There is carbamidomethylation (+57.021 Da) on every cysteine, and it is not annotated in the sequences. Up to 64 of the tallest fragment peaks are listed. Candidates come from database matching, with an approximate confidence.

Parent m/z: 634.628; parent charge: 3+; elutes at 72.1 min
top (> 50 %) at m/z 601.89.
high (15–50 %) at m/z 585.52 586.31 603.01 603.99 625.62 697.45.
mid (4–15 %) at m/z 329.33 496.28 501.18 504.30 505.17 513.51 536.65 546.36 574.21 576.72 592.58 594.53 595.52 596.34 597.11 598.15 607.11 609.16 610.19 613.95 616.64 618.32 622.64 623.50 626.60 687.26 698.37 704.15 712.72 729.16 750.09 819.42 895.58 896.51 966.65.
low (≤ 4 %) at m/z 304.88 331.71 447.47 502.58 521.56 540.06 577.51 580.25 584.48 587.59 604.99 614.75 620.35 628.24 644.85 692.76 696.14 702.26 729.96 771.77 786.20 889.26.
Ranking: {"AGEQDPVPTPAELTS[Phospho]PGR": "high"}
PTMs: phosphorylation on S15 | Explained intensity: 36% | Bonds covered: 5 of 17 | Protein match: Sorbin and SH3 domain-containing protein 1 (Sorbs1, Q62417) | Protein positions: 171-188 | Organism: Mus musculus
Assigned peaks: {"y3": 329.33, "y4": 496.28, "y9++": 504.30, "b5": 501.18, "b7": 697.45, "b9": 895.58, "y11-H2O++": 594.53, "y14-H2O++": 750.09, "b12++ or y5": 597.11, "precursor-H3PO4+++": 601.89, "b7 13C": 698.37}

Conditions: The sample material stems from Mus musculus. Sample conditions: material: heart; extract: phosphopeptide enrichment (Fe-IMAC); method: LTQ Orbitrap Velos, CID ion trap MS/MS. Digestion was done with trypsin. Fragmentation by CID. Fragments were measured at unit resolution, so match them within 0.5 m/z.